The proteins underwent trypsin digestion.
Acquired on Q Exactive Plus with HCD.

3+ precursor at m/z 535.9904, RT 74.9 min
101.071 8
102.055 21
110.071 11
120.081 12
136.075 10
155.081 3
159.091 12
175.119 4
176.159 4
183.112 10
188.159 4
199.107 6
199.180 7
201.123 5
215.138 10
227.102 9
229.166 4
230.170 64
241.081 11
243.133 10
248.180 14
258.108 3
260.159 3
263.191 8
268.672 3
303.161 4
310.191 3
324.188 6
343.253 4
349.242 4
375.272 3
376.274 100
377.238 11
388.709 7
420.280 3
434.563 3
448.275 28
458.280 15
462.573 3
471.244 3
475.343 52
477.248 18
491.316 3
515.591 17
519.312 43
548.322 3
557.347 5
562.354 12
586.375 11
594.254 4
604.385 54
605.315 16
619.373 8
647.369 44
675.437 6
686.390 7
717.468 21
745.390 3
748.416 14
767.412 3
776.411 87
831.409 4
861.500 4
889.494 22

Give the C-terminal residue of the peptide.
K = lysine.

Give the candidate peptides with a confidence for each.
(+229.16)-FAAQELIEVK(+229.16) [secure, 99%]

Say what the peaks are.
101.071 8 Imm-Q
102.055 21 Imm-E
110.071 11 ?
120.081 12 Imm-F
136.075 10 ?
155.081 3 ?
159.091 12 ?
175.119 4 ?
176.159 4 ?
183.112 10 ?
188.159 4 ?
199.107 6 ?
199.180 7 ?
201.123 5 ?
215.138 10 int. EL-28
227.102 9 ?
229.166 4 ?
230.170 64 whole tag
241.081 11 ?
243.133 10 int. EL
248.180 14 ?
258.108 3 int. QE
260.159 3 ?
263.191 8 ?
268.672 3 ?
303.161 4 ?
310.191 3 ?
324.188 6 ?
343.253 4 ?
349.242 4 a1
375.272 3 ?
376.274 100 y1
377.238 11 b1
388.709 7 ?
420.280 3 a2
434.563 3 ?
448.275 28 b2
458.280 15 ?
462.573 3 ?
471.244 3 ?
475.343 52 y2
477.248 18 ?
491.316 3 a3
515.591 17 ?
519.312 43 b3
548.322 3 ?
557.347 5 ?
562.354 12 ?
586.375 11 y3-18
594.254 4 ?
604.385 54 y3
605.315 16 ?
619.373 8 a4
647.369 44 b4
675.437 6 ?
686.390 7 ?
717.468 21 y4
745.390 3 ?
748.416 14 a5
767.412 3 ?
776.411 87 b5
831.409 4 ?
861.500 4 a6
889.494 22 b6

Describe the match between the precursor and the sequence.
That is an error of -3.1 ppm, since the calculated m/z is 535.9921.

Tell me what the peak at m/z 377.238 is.
The ion b1 gives the peak at m/z 377.238; it corresponds to the first residue (F), charge 1+.

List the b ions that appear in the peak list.
b1, b2, b3, b4, b5 and b6.

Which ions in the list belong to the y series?
y1, y2, y3 and y4.